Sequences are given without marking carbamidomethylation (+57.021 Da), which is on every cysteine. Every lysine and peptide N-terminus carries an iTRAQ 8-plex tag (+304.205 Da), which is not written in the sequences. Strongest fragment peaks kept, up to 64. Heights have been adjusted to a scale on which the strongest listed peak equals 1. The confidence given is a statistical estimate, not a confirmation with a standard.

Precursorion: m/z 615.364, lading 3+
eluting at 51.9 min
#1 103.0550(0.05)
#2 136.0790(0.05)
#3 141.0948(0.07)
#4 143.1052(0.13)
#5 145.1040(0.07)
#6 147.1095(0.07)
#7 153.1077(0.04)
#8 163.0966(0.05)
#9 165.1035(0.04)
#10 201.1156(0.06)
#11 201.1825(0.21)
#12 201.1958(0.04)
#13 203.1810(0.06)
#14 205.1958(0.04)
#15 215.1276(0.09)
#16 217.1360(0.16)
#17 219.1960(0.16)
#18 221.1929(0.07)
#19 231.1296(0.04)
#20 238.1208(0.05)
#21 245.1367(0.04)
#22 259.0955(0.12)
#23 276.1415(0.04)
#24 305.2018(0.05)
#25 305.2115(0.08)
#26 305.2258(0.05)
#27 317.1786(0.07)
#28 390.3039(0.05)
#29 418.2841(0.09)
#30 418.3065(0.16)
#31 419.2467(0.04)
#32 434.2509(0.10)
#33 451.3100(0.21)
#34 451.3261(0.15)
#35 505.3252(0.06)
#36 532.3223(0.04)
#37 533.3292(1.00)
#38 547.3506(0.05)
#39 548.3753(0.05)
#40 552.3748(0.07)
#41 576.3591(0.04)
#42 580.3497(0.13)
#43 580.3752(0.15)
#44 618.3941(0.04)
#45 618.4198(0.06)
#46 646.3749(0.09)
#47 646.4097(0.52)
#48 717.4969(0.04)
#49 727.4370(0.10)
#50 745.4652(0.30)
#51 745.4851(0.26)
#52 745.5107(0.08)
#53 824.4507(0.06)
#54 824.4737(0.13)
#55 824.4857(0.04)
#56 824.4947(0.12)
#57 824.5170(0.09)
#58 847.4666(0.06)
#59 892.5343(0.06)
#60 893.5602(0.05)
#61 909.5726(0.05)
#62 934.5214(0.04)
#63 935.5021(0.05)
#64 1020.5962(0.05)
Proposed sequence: LDLVFQPFEK, confident
Modified residues: only the fixed ones
Chemical formula: C74[13C]14H138N18[15N]2O22
Cleavages seen: 8 of 9
Measured neutral mass: 1843.070 Da
Residues whose order the peaks leave open: L1-D2
Matched peaks: y1 451.33; y2 580.35; y3 727.44; y4 824.49; b2 533.33; b3 646.41; b4 745.49; b5 892.53; b6 1020.60; y5-H2O 934.52; y5-NH3 935.50; a1 390.30; a2 505.33; a3 618.42; intact tag 305.21

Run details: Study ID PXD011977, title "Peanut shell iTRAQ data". In terms of species, the sample is from Arachis hypogaea. Cleaved with trypsin. The peptides were measured on TripleTOF 5600.